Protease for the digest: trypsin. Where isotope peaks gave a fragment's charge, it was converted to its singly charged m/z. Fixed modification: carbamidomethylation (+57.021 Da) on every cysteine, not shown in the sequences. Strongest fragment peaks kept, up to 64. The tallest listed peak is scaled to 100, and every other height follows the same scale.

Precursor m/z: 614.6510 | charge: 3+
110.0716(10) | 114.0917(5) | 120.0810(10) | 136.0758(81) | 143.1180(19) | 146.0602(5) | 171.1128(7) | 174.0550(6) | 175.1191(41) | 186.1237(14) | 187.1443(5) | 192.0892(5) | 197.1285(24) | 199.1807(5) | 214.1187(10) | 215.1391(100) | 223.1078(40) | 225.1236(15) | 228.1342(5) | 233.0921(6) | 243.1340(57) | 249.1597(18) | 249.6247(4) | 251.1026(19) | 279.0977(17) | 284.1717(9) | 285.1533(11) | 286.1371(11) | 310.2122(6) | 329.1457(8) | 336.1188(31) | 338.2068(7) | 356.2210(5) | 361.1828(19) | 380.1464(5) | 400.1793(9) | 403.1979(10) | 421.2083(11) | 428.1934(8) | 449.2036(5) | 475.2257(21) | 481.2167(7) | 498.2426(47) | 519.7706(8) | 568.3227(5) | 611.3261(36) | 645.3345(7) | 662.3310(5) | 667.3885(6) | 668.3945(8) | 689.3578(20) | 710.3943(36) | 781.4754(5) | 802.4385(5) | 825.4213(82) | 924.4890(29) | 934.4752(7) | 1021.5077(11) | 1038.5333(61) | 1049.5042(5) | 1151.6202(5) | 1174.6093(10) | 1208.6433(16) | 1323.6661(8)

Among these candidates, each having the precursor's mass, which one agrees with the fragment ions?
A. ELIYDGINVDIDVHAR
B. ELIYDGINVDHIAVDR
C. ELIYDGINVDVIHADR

Answer C: ELIYDGINVDVIHADR. Match counts for b and y ions: 12 for A, 12 for B and 16 for C.

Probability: 0.99
Assignments:
mz,ion
110.0716,H immonium
136.0758,Y immonium
143.1180,int. GI-28
171.1128,int. GI
175.1191,y1
186.1237,int. NV-28
214.1187,int. NV
215.1391,a2
225.1236,b2-18
228.1342,int. IN
243.1340,b2
249.6247,y4(2+)
251.1026,int. YD-28
279.0977,int. YD
285.1533,int. GIN
329.1457,int. NVD
336.1188,int. YDG
338.2068,b3-18
356.2210,b3
361.1828,y3
449.2036,int. IYDG
481.2167,y4-17
498.2426,y4
519.7706,y9(2+)
611.3261,y5
662.3310,y12(2+)
710.3943,y6
825.4213,y7
924.4890,y8
1021.5077,y9-17
1038.5333,y9
1151.6202,y10
1208.6433,y11
1323.6661,y12